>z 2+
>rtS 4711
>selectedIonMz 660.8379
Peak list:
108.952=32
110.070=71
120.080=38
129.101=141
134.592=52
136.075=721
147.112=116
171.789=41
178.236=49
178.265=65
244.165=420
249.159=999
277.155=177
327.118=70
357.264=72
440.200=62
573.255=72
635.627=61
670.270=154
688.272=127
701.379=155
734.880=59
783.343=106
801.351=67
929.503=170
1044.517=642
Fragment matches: y1 +K 147.112, y2 +P 244.165, y6 701.379, y8 +DI 929.503, y9 +D 1044.517, b2 +YI 277.155, y1-H2O 129.101, a2 249.159, imm(Y) 136.075
Peptide matches:
  YIDDIDQTIPK, confident, 99%
PTMs: none
Formula: C59H93N13O21
Monoisotopic mass: 1319.6609 Da
Intensity explained: 75%
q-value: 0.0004

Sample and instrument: Experimental condition: organism: Saccharomyces cerevisiae. Peptides were generated by digestion with trypsin. Which fragmentation method? HCD.